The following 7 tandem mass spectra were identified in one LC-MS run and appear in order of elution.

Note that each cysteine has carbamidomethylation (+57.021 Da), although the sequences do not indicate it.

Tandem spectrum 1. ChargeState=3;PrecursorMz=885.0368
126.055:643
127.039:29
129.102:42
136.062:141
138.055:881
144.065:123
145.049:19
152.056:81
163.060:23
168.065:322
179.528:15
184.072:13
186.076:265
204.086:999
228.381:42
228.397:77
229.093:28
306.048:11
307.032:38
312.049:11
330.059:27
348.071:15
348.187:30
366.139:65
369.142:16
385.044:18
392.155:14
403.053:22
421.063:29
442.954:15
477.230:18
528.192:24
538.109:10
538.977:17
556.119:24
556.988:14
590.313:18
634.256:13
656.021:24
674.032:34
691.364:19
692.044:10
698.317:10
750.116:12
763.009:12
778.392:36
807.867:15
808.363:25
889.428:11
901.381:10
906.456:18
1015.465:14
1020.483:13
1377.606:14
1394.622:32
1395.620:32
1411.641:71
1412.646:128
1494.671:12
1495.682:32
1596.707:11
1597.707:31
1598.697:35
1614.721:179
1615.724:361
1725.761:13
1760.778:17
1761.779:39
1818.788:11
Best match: NNYN(HexNAc3Hex3Fuc1)QSTLESNK
Posterior probability: 90%
Chemical formula: C105H169N21O58
Explained intensity: 59%
Organism: Spodoptera frugiperda
Observed mass: 2652.089 Da
Ions assigned: y3 = 348.187, y4 = 477.230, y5 = 590.313, y6 = 691.364, y7 = 778.392, y8 = 906.456, b2 = 229.093, b3 = 392.155, b5 = 634.256, y1-H2O = 129.102, y8-NH3 = 889.428, HexNAc fragment oxonium = 138.055, HexNAc fragment oxonium = 144.065, HexNAc-2H2O oxonium = 168.065, HexNAc-H2O oxonium = 186.076, HexNAc oxonium = 204.086, HexHexNAc oxonium = 366.139, Hex2HexNAc oxonium = 528.192, Y1²⁺ = 807.867, Y0 = 1411.641, Y1 = 1614.721, Y1+Fuc = 1760.778, Y1²⁺+i = 808.363

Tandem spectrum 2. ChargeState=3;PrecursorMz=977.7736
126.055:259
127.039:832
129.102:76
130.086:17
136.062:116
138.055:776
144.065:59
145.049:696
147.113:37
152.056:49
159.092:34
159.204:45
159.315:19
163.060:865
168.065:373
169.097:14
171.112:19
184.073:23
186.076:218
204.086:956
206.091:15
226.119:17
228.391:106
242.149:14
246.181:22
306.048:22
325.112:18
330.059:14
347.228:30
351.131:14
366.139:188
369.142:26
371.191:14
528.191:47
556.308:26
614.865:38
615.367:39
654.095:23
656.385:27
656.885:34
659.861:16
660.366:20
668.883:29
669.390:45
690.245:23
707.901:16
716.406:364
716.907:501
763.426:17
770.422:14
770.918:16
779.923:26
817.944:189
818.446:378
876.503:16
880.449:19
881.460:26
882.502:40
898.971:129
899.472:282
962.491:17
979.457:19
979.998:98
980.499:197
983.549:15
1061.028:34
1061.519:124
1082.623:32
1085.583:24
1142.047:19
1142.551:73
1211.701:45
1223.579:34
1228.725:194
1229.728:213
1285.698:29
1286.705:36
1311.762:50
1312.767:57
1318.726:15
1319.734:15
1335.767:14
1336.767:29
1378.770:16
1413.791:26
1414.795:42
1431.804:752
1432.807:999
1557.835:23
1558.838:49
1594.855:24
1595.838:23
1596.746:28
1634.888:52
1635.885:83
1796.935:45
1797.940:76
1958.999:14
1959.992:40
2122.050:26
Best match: LGAEGKLN(HexNAc2Hex8)VTVK
Posterior probability: 90%
Chemical formula: C118H203N17O67
Explained intensity: 58%
Observed mass: 2930.299 Da
Ions assigned: y1 = 147.113, y2 = 246.181, y3 = 347.228, b2 = 171.112, b3 = 242.149, b4 = 371.191, b6 = 556.308, b7 = 669.390, b9 = 882.502, b10 = 983.549, b11 = 1082.623, y1-H2O = 129.102, y1-NH3 = 130.086, HexNAc fragment oxonium = 138.055, HexNAc fragment oxonium = 144.065, HexNAc-2H2O oxonium = 168.065, HexNAc-H2O oxonium = 186.076, HexNAc oxonium = 204.086, HexHexNAc oxonium = 366.139, Hex2HexNAc oxonium = 528.191, Y0²⁺ = 614.865, Y1²⁺ = 716.406, Y2²⁺ = 817.944, Y3²⁺ = 898.971, Y4²⁺ = 979.998, Y5²⁺ = 1061.028, Y0 = 1228.725, Y1 = 1431.804, Y2 = 1634.888, Y3 = 1796.935, Y4 = 1958.999, Y0²⁺+i = 615.367, Y1²⁺+i = 716.907, Y4²⁺+i = 980.499, Y0+i = 1229.728, Y1+i = 1432.807, Y2+i = 1635.885, Y3+i = 1797.940

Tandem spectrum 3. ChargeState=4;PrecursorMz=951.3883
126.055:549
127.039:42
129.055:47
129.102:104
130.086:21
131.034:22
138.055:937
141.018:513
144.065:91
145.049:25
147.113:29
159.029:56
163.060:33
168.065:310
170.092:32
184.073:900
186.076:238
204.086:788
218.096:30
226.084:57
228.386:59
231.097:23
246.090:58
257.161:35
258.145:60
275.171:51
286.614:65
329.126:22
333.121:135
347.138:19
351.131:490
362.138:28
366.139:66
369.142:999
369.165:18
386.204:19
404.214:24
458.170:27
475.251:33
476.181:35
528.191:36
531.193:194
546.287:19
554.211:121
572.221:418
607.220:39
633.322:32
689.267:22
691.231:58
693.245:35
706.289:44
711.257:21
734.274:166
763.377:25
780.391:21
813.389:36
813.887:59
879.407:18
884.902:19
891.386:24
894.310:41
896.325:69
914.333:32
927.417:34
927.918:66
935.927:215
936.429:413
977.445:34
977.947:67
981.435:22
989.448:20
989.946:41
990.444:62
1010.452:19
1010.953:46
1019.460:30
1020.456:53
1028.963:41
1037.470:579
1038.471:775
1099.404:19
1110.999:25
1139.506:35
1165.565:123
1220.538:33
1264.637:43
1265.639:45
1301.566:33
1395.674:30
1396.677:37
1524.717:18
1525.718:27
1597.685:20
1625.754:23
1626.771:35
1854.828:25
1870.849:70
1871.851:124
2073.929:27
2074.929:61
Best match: NMTEMVKPCFSAAEQK with an N-glycan of about 1931 Da, composition not settled, taking the precursor as the M+1 isotope peak
Posterior probability: 90%
Observed mass: 3801.524 Da
Ions assigned: y1 = 147.113, y2 = 275.171, y3 = 404.214, y4 = 475.251, y5 = 546.287, y6 = 633.322, y7 = 780.391, y9 = 1037.470, y10 = 1165.565, y11 = 1264.637, y12 = 1395.674, y13 = 1524.717, y14 = 1625.754, y14²⁺ = 813.389, b2 = 246.090, b3 = 347.138, b4 = 476.181, b5 = 607.220, b6 = 706.289, y1-H2O = 129.102, y1-NH3 = 130.086, y2-H2O = 257.161, y2-NH3 = 258.145, y3-H2O = 386.204, y9-H2O = 1019.460, b3-H2O = 329.126, b4-H2O = 458.170, b6-NH3 = 689.267, a2 = 218.096, HexNAc fragment oxonium = 138.055, HexNAc fragment oxonium = 144.065, HexNAc-2H2O oxonium = 168.065, HexNAc-H2O oxonium = 186.076, HexNAc oxonium = 204.086, HexHexNAc oxonium = 366.139, Hex2HexNAc oxonium = 528.191, Y0²⁺ = 935.927, Y0 = 1870.849, Y1 = 2073.929, int. MTE = 362.138, y14²⁺+i = 813.887, Y0²⁺+i = 936.429, y11+i = 1265.639, y12+i = 1396.677, y13+i = 1525.718, y14+i = 1626.771, Y0+i = 1871.851, Y1+i = 2074.929

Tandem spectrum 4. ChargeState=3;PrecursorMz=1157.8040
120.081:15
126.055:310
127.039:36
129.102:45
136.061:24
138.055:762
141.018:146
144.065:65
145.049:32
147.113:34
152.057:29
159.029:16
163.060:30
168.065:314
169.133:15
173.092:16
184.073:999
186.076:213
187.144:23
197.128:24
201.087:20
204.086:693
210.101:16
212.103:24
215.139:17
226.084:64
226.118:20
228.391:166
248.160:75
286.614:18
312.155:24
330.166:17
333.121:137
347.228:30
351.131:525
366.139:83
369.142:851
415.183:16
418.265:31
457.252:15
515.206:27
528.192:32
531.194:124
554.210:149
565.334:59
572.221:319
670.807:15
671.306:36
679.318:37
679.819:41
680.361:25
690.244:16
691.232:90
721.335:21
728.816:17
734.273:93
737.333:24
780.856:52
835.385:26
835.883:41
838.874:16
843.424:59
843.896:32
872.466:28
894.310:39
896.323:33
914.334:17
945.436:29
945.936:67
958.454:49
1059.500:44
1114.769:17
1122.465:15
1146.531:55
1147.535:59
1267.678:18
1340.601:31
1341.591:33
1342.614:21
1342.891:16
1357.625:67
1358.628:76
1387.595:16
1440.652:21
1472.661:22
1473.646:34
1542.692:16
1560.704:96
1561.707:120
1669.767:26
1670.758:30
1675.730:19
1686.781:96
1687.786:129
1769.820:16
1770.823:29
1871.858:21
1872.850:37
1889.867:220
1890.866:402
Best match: LTDPN(HexNAc4Hex6)STDYDFAVTK
Posterior probability: 90%
Chemical formula: C142H223N21O78
Explained intensity: 43%
Organism: Spodoptera frugiperda
Observed mass: 3470.390 Da
Ions assigned: y1 = 147.113, y2 = 248.160, y3 = 347.228, y4 = 418.265, y5 = 565.334, y6 = 680.361, y7 = 843.424, y8 = 958.454, y9 = 1059.500, y10 = 1146.531, y12 = 1357.625, y12²⁺ = 679.318, y13 = 1472.661, b2 = 215.139, b3 = 330.166, b10 = 1122.465, y1-H2O = 129.102, y12-NH3 = 1340.601, y12-NH3²⁺ = 670.807, b2-H2O = 197.128, b3-H2O = 312.155, a2 = 187.144, HexNAc fragment oxonium = 138.055, HexNAc fragment oxonium = 144.065, HexNAc-2H2O oxonium = 168.065, HexNAc-H2O oxonium = 186.076, HexNAc oxonium = 204.086, HexHexNAc oxonium = 366.139, Hex2HexNAc oxonium = 528.192, Y0²⁺ = 843.896, Y1²⁺ = 945.436, Y0 = 1686.781, Y1 = 1889.867, int. PNSTD = 515.206, F immonium = 120.081, y12²⁺+i = 679.819, y10+i = 1147.535, y12+i = 1358.628, Y0+i = 1687.786, Y1+i = 1890.866

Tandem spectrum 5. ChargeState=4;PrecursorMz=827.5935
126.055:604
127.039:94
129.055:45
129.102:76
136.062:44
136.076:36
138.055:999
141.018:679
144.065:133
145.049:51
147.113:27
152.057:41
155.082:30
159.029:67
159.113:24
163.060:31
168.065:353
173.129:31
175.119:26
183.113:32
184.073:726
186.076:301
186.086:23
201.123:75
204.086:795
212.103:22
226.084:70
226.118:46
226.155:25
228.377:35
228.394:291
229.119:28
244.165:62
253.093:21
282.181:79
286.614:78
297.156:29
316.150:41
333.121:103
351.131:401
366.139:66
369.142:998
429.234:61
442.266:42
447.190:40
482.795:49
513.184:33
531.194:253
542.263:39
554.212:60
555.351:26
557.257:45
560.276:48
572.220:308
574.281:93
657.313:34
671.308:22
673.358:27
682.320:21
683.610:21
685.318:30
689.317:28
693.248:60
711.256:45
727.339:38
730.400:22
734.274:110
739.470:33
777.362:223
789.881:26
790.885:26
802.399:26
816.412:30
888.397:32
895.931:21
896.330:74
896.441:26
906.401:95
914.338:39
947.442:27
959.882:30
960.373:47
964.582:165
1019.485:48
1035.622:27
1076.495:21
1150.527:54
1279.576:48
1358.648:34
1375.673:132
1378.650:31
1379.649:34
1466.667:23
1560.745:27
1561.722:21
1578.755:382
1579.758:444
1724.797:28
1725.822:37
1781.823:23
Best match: ISVEMIEPN(HexNAc4Hex6Fuc1)DTK via the M+1 peak
Posterior probability: 90%
Chemical formula: C132H220N18O76S
Explained intensity: 39%
Observed mass: 3306.345 Da (M+1 peak)
Ions assigned: y1 = 147.113, y5 = 574.281, y7 = 816.412, y8 = 947.442, y9 = 1076.495, b2 = 201.123, b4 = 429.234, b5 = 560.276, b6 = 673.358, b7 = 802.399, y1-H2O = 129.102, y5-NH3 = 557.257, y6-H2O = 685.318, b2-H2O = 183.113, b3-H2O = 282.181, b5-H2O = 542.263, a2 = 173.129, HexNAc fragment oxonium = 138.055, HexNAc fragment oxonium = 144.065, HexNAc-2H2O oxonium = 168.065, HexNAc-H2O oxonium = 186.076, HexNAc oxonium = 204.086, HexHexNAc oxonium = 366.139, Y1²⁺ = 789.881, Y0 = 1375.673, Y1 = 1578.755, Y1+Fuc = 1724.797, Y2 = 1781.823, int. SVE = 316.150, int. SVEM = 447.190, Y1+i = 1579.758

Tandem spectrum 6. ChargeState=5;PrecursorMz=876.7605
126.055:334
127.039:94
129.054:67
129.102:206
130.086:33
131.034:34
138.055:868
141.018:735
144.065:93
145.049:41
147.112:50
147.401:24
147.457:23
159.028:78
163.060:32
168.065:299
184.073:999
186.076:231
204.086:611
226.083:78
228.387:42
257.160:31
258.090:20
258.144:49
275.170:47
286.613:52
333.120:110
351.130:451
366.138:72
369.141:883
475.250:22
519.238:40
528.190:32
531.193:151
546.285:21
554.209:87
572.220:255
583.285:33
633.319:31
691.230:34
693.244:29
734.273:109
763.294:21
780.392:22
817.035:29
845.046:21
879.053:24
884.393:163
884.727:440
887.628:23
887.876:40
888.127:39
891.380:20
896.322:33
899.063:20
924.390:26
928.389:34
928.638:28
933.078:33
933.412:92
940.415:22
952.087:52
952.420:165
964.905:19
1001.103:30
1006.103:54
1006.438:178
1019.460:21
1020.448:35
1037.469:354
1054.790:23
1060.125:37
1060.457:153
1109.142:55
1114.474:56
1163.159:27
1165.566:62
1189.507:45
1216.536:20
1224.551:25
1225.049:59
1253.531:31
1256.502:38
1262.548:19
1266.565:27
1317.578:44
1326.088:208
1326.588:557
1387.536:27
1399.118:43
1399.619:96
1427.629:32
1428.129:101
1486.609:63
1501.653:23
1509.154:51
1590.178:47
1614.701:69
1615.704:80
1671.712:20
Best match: NCFRN(HexNAc4Hex6Fuc1)MTEMVKPCFSAAEQK via the M+1 peak
Posterior probability: 90%
Chemical formula: C176H284N34O86S4
Explained intensity: 49%
Observed mass: 4378.766 Da (M+1 peak)
Ions assigned: y1 = 147.112, y2 = 275.170, y4 = 475.250, y5 = 546.285, y6 = 633.319, y7 = 780.392, y8 = 940.415, y9 = 1037.469, y9²⁺ = 519.238, y10 = 1165.566, y10²⁺ = 583.285, y1-H2O = 129.102, y1-NH3 = 130.086, y2-H2O = 257.160, y2-NH3 = 258.144, y9-H2O = 1019.460, y9-NH3 = 1020.448, HexNAc fragment oxonium = 138.055, HexNAc fragment oxonium = 144.065, HexNAc-2H2O oxonium = 168.065, HexNAc-H2O oxonium = 186.076, HexNAc oxonium = 204.086, HexHexNAc oxonium = 366.138, Hex2HexNAc oxonium = 528.190, Y1³⁺ = 884.393, Y1+Fuc³⁺ = 933.078, Y2³⁺ = 952.087, Y3³⁺ = 1006.103, Y4³⁺ = 1060.125, Y0²⁺ = 1224.551, Y1²⁺ = 1326.088, Y1+Fuc²⁺ = 1399.118, Y2²⁺ = 1427.629, Y1³⁺+i = 884.727, Y1+Fuc³⁺+i = 933.412, Y2³⁺+i = 952.420, Y3³⁺+i = 1006.438, Y4³⁺+i = 1060.457, Y0²⁺+i = 1225.049, Y1²⁺+i = 1326.588, Y1+Fuc²⁺+i = 1399.619, Y2²⁺+i = 1428.129

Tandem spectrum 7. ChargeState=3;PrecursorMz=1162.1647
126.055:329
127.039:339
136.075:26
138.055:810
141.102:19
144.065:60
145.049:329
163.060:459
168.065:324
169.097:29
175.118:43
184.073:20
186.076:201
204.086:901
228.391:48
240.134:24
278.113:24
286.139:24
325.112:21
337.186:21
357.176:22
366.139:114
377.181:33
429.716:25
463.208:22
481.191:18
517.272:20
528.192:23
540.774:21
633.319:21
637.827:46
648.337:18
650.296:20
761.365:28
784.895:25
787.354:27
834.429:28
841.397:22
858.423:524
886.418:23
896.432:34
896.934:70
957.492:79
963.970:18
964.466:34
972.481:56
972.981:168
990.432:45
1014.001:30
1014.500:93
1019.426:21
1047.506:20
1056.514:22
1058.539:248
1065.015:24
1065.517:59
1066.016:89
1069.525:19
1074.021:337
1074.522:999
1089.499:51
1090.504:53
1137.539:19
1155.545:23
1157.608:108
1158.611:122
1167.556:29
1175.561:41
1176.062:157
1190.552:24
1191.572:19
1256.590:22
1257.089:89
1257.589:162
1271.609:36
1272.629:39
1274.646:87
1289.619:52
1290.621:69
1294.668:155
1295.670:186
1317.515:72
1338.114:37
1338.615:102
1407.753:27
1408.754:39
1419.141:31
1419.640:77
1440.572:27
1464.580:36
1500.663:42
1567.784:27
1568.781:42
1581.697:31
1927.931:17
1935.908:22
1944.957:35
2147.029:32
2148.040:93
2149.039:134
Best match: YN(HexNAc2Hex7)VCIHVTVPGAAVQCR
Posterior probability: 90%
Chemical formula: C141H230N28O69S2
Explained intensity: 48%
Observed mass: 3483.472 Da
Ions assigned: y1 = 175.118, y3 = 463.208, y5 = 633.319, y7 = 761.365, y8 = 858.423, y8²⁺ = 429.716, y9 = 957.492, y10 = 1058.539, y11 = 1157.608, y12 = 1294.668, y13 = 1407.753, y14 = 1567.784, b2 = 278.113, b3 = 377.181, b5 = 650.296, b6 = 787.354, b7 = 886.418, y8-NH3 = 841.397, HexNAc fragment oxonium = 138.055, HexNAc fragment oxonium = 144.065, HexNAc-2H2O oxonium = 168.065, HexNAc-H2O oxonium = 186.076, HexNAc oxonium = 204.086, HexHexNAc oxonium = 366.139, Hex2HexNAc oxonium = 528.192, Y0²⁺ = 972.481, Y1²⁺ = 1074.021, Y2²⁺ = 1175.561, Y3²⁺ = 1256.590, Y1 = 2147.029, Y immonium = 136.075, y11+i = 1158.611, y12+i = 1295.670, y13+i = 1408.754, y14+i = 1568.781

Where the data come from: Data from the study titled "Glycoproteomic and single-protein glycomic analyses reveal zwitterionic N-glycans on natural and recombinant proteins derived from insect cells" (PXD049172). The study covers Spodoptera frugiperda and Trichoplusia ni. Sample conditions: strain: Sf9; material: whole cell lysate; medium: IPL-41 medium without additives; time: 4 days; extract: tryptic glycopeptides, IP-HILIC enriched; fraction: IP-HILIC fraction 35. The protein sample was treated with trypsin for digestion. Data acquired on Orbitrap Exploris 480.